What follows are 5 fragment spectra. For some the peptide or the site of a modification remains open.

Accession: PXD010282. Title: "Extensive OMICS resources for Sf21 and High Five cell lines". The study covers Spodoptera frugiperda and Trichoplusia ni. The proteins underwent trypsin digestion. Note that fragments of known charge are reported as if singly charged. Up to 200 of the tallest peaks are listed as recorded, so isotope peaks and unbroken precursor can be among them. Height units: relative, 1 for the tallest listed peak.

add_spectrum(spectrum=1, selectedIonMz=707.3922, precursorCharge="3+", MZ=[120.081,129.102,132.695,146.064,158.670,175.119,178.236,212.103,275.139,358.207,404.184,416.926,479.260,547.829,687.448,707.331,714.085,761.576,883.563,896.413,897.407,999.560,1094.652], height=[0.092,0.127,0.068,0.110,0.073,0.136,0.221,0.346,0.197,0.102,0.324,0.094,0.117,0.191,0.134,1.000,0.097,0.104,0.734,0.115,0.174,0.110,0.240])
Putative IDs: no confident match

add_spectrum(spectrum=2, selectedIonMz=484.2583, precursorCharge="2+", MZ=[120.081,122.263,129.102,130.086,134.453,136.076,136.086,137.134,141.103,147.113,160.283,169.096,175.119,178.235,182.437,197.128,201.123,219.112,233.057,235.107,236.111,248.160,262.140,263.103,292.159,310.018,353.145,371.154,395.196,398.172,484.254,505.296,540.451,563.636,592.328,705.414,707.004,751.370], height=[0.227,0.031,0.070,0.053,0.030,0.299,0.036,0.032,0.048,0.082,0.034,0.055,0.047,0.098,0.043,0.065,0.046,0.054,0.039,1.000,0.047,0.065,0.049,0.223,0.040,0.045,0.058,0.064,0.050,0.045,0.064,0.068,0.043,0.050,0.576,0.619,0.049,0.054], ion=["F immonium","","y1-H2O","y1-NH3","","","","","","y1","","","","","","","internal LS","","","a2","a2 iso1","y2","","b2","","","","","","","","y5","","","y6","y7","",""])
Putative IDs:
  DFLSGSLTK (confidence 90%)
Calculated mass: 966.5022 Da | Backbone bonds with an ion: 5 of 8

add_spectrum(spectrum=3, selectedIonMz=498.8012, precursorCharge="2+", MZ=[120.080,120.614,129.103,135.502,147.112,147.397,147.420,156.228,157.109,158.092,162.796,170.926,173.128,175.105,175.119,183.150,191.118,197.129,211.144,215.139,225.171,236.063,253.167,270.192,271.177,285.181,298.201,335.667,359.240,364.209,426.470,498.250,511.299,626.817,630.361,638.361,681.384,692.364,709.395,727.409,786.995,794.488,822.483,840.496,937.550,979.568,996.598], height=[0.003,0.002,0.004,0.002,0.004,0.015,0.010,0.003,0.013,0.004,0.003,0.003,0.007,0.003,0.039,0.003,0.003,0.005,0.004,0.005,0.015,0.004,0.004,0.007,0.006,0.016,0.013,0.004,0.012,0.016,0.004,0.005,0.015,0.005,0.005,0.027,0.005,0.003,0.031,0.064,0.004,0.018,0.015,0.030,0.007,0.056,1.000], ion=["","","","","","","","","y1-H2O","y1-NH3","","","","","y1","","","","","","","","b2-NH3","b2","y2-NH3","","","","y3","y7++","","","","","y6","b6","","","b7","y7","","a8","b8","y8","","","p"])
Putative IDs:
  RLPAAEALR (confidence 95%)
Calculated mass: 995.5876 Da | Backbone bonds with an ion: 6 of 8

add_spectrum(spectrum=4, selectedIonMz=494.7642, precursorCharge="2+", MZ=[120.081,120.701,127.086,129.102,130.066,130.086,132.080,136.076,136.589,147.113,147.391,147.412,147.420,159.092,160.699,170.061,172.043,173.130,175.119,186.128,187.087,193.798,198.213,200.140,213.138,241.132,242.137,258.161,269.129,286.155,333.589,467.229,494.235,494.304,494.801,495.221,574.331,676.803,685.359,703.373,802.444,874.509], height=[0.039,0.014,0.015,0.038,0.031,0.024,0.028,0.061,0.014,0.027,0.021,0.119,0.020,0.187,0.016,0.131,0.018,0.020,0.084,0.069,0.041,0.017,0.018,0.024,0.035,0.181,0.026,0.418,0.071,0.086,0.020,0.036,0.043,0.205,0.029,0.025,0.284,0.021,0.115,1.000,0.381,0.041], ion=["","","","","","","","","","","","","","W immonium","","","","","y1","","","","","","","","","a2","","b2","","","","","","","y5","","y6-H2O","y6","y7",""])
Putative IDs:
  WVEGIQTR (confidence 80%)

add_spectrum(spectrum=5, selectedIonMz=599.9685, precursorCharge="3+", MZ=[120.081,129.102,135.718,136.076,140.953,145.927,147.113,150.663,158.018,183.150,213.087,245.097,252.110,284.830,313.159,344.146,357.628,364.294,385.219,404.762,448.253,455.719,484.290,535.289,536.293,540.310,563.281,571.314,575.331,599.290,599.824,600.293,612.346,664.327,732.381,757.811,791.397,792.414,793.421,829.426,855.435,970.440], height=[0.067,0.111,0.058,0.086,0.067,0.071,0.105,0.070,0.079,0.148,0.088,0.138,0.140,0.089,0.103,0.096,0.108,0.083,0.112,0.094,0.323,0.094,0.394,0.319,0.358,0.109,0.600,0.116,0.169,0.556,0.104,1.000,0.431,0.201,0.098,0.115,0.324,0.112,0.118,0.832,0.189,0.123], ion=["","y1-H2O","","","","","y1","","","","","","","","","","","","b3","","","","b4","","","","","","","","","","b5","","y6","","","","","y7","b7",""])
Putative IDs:
  DRLVQQDNPDEDLLK (confidence 95%)
Calculated mass: 1796.8905 Da | Backbone bonds with an ion: 7 of 14